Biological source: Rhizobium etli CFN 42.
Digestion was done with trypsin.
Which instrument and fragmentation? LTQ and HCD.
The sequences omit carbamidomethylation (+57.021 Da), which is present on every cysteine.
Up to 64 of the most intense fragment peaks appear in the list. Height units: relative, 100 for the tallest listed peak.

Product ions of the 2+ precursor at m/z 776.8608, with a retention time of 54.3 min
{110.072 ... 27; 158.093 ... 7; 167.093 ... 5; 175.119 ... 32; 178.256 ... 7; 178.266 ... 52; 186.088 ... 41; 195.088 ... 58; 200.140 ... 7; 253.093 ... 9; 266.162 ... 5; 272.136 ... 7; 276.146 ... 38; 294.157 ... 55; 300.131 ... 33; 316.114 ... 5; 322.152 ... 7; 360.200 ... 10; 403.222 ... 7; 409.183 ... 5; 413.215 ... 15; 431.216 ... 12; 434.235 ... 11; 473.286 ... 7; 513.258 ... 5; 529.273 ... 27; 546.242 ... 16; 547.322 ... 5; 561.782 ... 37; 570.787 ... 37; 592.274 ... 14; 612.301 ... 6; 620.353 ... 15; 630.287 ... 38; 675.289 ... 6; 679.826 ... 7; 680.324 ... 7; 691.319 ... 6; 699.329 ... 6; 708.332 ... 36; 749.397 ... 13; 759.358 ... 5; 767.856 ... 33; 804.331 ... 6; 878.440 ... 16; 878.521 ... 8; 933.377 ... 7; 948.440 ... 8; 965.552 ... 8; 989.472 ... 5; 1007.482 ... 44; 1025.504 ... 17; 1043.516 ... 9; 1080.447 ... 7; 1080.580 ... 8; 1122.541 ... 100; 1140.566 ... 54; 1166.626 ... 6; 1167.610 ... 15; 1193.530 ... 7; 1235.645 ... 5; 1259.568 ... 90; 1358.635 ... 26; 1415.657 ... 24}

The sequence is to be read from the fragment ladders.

A precursor at m/z 776.8608 with charge 2+ means a neutral mass of 1551.707 Da.

y ladder, read from the C-terminal end, beginning with water plus a proton (19.018):
y1 175.119: +156.101 = R
y3 360.200: +185.081 = a gap consistent with A + N, or G + Q
y4 473.286: +113.086 = L/I
y5 620.353: +147.067 = F
y6 749.397: +129.044 = E
y7 878.440: +129.043 = E
y8 1007.482: +129.042 = E
y10 1259.568: +252.086 = a gap consistent with D + H
y11 1358.635: +99.067 = V
y12 1415.657: +57.022 = G
Difference between MH+ and the last y ion: 137.06 = H

b ladder, starting at 1.007 for a proton, read from the N-terminus:
b2 195.088: +194.081 = a gap consistent with G + H
b3 294.157: +99.069 = V
b4 431.216: +137.059 = H
b5 546.242: +115.026 = D
b6 675.289: +129.047 = E
b7 804.331: +129.042 = E
b8 933.377: +129.046 = E
b9 1080.447: +147.070 = F
b10 1193.530: +113.083 = L/I
Last b ion to whole peptide (MH+, less water): 341.17 = an unread stretch

Sequence with mass gaps: HGVHDEEEFL[185.081 Da]R. L = Leu or Ile.

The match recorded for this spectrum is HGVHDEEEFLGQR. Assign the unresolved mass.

Gap 185.081 -> GQ (185.080)
Peptide mass: 1551.707 Da (calculated).

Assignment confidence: very strong
Assignments: 110.072 -> H immonium, 158.093 -> y1-NH3+, 167.093 -> a2+, 175.119 -> y1+, 186.088 -> GQ internal, 195.088 -> b2+, 253.093 -> HD internal, 266.162 -> a3+, 276.146 -> b3-H2O+, 294.157 -> b3+, 360.200 -> y3+, 403.222 -> a4+, 409.183 -> GVHD internal, 431.216 -> b4+, 473.286 -> y4+, 546.242 -> b5+, 620.353 -> y5+, 630.287 -> y10++, 675.289 -> b6+, 679.826 -> y11++, 680.324 -> y11++ isotope, 699.329 -> y12-H2O++, 708.332 -> y12++, 749.397 -> y6+, 767.856 -> precursor-H2O++, 804.331 -> b7+, 878.440 -> y7+, 933.377 -> b8+, 989.472 -> y8-H2O+, 1007.482 -> y8+, 1080.447 -> b9+, 1193.530 -> b10+, 1259.568 -> y10+, 1358.635 -> y11+, 1415.657 -> y12+